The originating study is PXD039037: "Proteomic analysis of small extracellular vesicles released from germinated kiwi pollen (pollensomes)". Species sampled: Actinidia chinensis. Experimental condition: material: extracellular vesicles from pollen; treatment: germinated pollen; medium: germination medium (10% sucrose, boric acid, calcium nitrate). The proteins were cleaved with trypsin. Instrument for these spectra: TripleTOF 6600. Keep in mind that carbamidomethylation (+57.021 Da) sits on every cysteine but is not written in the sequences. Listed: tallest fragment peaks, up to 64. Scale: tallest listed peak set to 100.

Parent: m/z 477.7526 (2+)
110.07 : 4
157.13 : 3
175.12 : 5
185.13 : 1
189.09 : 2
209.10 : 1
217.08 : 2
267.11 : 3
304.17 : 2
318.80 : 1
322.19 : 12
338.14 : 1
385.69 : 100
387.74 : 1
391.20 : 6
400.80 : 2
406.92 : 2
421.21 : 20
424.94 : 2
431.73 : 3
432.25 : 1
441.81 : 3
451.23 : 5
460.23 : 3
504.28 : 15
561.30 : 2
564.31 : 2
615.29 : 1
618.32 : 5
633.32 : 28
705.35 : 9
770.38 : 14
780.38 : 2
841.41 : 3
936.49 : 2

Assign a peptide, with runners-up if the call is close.
LAHEISER, probability 99%

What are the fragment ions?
{"110.07": "immonium H", "157.13": "a2", "175.12": "y1", "185.13": "b2", "189.09": "int SE-CO", "209.10": "int AH", "217.08": "int SE", "322.19": "b3", "385.69": "y6++", "391.20": "y3", "421.21": "y7++", "451.23": "b4", "504.28": "y4", "564.31": "b5", "633.32": "y5", "770.38": "y6", "780.38": "b7", "841.41": "y7"}